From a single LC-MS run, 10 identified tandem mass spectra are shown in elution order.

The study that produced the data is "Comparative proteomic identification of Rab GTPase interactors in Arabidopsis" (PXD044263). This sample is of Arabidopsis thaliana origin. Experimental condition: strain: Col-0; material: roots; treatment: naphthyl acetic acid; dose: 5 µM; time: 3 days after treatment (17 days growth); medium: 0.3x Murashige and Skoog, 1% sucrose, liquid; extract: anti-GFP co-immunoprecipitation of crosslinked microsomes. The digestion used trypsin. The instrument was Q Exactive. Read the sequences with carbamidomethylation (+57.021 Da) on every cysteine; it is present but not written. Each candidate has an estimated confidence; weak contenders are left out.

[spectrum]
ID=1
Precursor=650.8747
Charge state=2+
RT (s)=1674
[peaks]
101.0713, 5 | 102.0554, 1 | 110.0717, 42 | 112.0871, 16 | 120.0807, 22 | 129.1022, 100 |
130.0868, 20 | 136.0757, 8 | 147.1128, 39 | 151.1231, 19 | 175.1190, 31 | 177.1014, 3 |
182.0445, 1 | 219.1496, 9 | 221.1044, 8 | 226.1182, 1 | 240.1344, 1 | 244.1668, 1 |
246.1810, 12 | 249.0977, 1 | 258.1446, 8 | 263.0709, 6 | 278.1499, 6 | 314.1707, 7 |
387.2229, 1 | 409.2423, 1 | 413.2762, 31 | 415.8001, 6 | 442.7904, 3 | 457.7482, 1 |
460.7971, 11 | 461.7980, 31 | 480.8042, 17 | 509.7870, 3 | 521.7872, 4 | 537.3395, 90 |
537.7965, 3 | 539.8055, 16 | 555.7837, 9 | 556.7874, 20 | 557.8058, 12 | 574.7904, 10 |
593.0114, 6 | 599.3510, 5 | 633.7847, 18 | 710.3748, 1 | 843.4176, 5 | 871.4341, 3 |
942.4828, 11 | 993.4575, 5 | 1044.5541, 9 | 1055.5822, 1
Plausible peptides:
* KKDVEENVLVK	0.90
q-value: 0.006; Order taken from the database: D3-N7
Matched peaks: 147.1128 (y1); 246.1810 (y2); 1044.5541 (y9); 843.4176 (b7); 942.4828 (b8); 1055.5822 (b9); 129.1022 (y1-18); 130.0868 (y1-17); 102.0554 (immonium E)

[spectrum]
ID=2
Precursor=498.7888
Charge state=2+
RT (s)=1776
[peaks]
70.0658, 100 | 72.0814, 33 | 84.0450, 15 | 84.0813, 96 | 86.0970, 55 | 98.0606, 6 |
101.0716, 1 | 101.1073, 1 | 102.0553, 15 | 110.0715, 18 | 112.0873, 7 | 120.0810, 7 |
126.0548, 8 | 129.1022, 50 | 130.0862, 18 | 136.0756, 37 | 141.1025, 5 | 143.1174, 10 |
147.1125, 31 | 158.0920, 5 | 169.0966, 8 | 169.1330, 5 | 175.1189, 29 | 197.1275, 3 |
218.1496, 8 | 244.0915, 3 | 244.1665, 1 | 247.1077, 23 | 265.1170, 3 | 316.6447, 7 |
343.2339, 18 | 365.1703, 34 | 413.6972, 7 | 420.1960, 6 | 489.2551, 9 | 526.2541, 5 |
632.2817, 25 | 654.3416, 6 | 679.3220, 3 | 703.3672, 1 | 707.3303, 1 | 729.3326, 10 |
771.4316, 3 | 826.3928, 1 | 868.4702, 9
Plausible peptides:
* KPAIEDPVK	0.95
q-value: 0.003; Order taken from the database: A3-D6, P7-V8
Matched peaks: 147.1125 (y1); 343.2339 (y3); 771.4316 (y7); 868.4702 (y8); 654.3416 (b6); 129.1022 (y1-18); 130.0862 (y1-17); 197.1275 (b4-17^2+); 101.1073 (a1); 70.0658 (immonium P); 72.0814 (immonium V); 84.0450 (immonium E-18); 84.0813 (immonium K-17); 86.0970 (immonium L/I); 102.0553 (immonium E)

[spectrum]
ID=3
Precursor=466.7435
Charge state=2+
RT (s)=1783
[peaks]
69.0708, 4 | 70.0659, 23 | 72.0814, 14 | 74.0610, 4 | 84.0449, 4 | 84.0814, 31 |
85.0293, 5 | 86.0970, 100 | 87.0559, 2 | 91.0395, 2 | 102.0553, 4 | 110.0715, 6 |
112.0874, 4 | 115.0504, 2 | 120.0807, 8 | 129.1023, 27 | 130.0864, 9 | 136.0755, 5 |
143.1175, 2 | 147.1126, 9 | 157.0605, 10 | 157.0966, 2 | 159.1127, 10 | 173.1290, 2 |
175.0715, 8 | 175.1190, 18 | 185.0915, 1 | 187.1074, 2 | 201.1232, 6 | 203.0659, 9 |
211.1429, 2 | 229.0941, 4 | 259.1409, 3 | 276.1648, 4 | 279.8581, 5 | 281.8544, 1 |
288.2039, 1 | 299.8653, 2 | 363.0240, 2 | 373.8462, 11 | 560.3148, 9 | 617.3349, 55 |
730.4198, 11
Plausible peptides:
* SDIGGNITR	0.99
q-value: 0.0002; Order taken from the database: S1-D2, G5-I7
Matched peaks: 175.1190 (y1); 276.1648 (y2); 560.3148 (y5); 617.3349 (y6); 730.4198 (y7); 203.0659 (b2); 259.1409 (y2-17); 175.0715 (a2); 115.0504 (int. GG); 229.0941 (int. GGN); 74.0610 (immonium T); 86.0970 (immonium L/I); 87.0559 (immonium N); 112.0874 (immonium R-17)

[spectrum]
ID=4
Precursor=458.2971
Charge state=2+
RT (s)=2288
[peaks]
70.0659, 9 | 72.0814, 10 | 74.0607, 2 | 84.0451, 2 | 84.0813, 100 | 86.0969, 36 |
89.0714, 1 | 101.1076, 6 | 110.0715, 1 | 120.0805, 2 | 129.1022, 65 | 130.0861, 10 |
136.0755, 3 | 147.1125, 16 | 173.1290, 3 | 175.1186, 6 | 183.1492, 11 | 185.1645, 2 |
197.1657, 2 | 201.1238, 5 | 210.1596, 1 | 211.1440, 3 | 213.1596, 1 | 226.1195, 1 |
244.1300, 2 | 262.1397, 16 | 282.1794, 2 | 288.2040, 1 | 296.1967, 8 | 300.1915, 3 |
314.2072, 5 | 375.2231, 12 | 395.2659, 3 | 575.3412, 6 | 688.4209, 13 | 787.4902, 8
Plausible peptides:
* KVLSIIDK	0.99
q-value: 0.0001; Order taken from the database: S4-I5
Matched peaks: 147.1125 (y1); 262.1397 (y2); 375.2231 (y3); 575.3412 (y5); 688.4209 (y6); 787.4902 (y7); 129.1022 (y1-18); 130.0861 (y1-17); 244.1300 (y2-18); 210.1596 (b2-18); 211.1440 (b2-17); 101.1076 (a1); 282.1794 (int. VLS-18); 296.1967 (int. LSI-18); 300.1915 (int. VLS); 314.2072 (int. LSI); 72.0814 (immonium V); 84.0813 (immonium K-17); 86.0969 (immonium L/I)

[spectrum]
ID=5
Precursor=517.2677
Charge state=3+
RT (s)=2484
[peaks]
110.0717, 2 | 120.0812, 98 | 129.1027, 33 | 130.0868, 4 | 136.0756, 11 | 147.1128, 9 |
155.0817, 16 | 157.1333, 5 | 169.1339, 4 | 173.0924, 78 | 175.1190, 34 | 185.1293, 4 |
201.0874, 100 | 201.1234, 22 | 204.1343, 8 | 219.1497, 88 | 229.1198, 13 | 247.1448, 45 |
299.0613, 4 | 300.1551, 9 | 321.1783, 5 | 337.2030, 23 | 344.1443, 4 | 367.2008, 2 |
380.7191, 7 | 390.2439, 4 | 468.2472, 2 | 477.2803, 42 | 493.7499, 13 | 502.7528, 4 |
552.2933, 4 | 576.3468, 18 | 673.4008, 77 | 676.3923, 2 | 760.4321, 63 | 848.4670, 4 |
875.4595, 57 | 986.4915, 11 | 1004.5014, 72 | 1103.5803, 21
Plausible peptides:
* AEVFVEDSPVSSKR	0.99
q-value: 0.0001; Order taken from the database: A1-E2, S12-K13
Matched peaks: 175.1190 (y1); 390.2439 (y3); 477.2803 (y4); 576.3468 (y5); 673.4008 (y6); 337.2030 (y6^2+); 760.4321 (y7); 380.7191 (y7^2+); 875.4595 (y8); 1004.5014 (y9); 502.7528 (y9^2+); 1103.5803 (y10); 552.2933 (y10^2+); 201.0874 (b2); 300.1551 (b3); 986.4915 (y9-18); 493.7499 (y9-18^2+); 173.0924 (a2); 201.1234 (int. EV-28); 219.1497 (int. VF-28); 229.1198 (int. EV); 247.1448 (int. VF); 344.1443 (int. VED); 120.0812 (immonium F)

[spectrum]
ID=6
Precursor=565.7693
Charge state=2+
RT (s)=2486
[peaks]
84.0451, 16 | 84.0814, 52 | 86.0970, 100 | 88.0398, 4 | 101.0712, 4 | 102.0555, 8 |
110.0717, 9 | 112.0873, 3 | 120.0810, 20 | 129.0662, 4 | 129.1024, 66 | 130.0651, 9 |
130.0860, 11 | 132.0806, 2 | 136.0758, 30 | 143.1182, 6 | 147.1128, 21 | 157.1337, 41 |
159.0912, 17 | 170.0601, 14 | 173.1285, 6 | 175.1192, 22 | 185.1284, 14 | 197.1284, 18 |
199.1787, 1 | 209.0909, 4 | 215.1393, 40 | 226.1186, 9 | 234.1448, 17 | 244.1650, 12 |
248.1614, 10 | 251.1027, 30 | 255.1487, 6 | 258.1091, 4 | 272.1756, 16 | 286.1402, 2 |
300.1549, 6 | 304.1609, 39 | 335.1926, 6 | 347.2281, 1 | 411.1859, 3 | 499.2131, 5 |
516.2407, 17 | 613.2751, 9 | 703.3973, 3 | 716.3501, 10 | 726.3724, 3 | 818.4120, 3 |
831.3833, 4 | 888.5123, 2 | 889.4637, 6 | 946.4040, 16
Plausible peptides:
* ALDDSLPDER	0.99
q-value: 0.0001; Order taken from the database: A1-L2, S5-L6, P7-D8
Matched peaks: 175.1192 (y1); 304.1609 (y2); 516.2407 (y4); 716.3501 (y6); 831.3833 (y7); 946.4040 (y8); 185.1284 (b2); 300.1549 (b3); 499.2131 (y4-17); 157.1337 (a2); 84.0451 (immonium E-18); 86.0970 (immonium L/I); 88.0398 (immonium D); 102.0555 (immonium E); 112.0873 (immonium R-17)

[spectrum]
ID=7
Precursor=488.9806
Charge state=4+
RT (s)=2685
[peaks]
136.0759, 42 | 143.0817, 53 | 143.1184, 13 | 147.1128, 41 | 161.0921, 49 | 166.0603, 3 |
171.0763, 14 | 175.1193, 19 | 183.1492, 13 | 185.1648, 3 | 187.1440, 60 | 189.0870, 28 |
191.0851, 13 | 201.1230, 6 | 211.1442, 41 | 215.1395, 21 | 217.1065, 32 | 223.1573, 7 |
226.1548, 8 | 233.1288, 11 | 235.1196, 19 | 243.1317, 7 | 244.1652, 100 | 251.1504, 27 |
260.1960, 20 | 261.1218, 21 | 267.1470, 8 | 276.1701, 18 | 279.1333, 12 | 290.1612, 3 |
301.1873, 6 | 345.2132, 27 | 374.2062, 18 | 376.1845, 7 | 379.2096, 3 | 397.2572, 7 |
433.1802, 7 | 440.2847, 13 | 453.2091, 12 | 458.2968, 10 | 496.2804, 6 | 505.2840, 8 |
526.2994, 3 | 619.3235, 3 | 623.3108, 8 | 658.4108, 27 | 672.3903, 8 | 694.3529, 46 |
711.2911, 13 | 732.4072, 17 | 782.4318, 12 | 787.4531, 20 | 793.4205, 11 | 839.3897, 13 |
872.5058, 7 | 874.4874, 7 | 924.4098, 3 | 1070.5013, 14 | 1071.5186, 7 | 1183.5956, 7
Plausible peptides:
* TSMESPHLSDLNDEHIK	0.99
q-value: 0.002; Order taken from the database: T1-S2, M3-H7, S9-D10, L11-D13
Matched peaks: 147.1128 (y1); 260.1960 (y2); 397.2572 (y3); 526.2994 (y4); 290.1612 (y7^3+); 1070.5013 (y9); 1183.5956 (y10); 189.0870 (b2); 623.3108 (y5-18); 171.0763 (b2-18); 161.0921 (a2)

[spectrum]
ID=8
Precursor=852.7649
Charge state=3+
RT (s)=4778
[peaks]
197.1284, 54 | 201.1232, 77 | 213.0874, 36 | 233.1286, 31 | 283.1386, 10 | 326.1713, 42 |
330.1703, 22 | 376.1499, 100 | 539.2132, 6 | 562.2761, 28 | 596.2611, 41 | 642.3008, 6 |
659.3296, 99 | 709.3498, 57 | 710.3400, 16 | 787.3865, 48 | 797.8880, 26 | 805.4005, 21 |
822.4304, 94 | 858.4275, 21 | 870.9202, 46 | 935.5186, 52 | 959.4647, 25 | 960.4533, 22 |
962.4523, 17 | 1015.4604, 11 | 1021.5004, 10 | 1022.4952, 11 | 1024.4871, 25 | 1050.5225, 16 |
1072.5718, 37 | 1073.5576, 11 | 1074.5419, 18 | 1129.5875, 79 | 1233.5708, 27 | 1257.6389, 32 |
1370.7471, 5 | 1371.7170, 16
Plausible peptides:
* SLLPVESETDDLQGHIIICGFGR	0.90
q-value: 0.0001; Order taken from the database: S1-L2, L3-E6, S7-D11, C19-R23
Matched peaks: 596.2611 (y5); 709.3498 (y6); 822.4304 (y7); 935.5186 (y8); 1072.5718 (y9); 1129.5875 (y10); 1257.6389 (y11); 1370.7471 (y12); 959.4647 (y17^2+); 201.1232 (b2); 805.4005 (y7-17); 1015.4604 (y18-17^2+); 197.1284 (int. PV); 326.1713 (int. PVE)

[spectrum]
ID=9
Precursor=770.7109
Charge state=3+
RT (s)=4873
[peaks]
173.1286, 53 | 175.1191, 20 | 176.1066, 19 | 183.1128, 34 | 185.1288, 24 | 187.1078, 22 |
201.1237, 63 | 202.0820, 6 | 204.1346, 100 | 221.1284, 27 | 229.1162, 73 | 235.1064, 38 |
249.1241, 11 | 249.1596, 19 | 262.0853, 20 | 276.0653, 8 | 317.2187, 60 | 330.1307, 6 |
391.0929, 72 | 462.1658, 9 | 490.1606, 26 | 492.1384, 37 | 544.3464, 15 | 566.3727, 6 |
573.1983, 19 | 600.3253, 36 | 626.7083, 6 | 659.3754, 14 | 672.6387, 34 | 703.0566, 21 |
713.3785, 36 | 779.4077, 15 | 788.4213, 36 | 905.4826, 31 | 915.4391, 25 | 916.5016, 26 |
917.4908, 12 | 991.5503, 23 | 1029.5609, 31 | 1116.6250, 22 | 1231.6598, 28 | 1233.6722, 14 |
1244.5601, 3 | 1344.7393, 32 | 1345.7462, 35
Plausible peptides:
* LDFTCDDVLDSLKEDNIIGK	0.99
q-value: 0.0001; Order taken from the database: L1-D2, F3-V8, S11-L12, N16-I17, G19-K20
Matched peaks: 204.1346 (y2); 317.2187 (y3); 544.3464 (y5); 659.3754 (y6); 788.4213 (y7); 916.5016 (y8); 1116.6250 (y10); 1231.6598 (y11); 1344.7393 (y12); 229.1162 (b2); 187.1078 (y2-17); 201.1237 (a2); 330.1307 (int. DDV); 391.0929 (int. CDD); 490.1606 (int. CDDV); 492.1384 (int. TCDD); 1345.7462 (y12 isotope)

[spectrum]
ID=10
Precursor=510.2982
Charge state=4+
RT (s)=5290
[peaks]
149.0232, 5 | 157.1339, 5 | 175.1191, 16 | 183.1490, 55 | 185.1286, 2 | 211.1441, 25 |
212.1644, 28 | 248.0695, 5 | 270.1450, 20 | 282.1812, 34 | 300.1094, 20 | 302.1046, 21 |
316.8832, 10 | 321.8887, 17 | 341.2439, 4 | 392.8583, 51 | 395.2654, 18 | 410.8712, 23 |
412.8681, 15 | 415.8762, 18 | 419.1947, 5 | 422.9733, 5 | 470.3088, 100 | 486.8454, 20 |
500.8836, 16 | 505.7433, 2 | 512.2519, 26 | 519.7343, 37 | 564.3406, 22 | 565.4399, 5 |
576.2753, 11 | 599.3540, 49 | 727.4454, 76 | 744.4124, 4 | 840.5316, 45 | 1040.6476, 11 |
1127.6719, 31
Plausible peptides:
* GVPIAISCLSSLLKEPVVR	0.90
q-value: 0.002; Order taken from the database: G1-I6, S7-L9, S11-L12, P16-V18
Matched peaks: 175.1191 (y1); 470.3088 (y4); 599.3540 (y5); 727.4454 (y6); 840.5316 (y7); 1040.6476 (y9); 1127.6719 (y10); 564.3406 (y10^2+); 744.4124 (y13^2+); 157.1339 (int. IA-28); 183.1490 (int. PI-28); 185.1286 (int. IA); 211.1441 (int. PI); 248.0695 (int. SC); 282.1812 (int. PIA); 395.2654 (int. PIAI)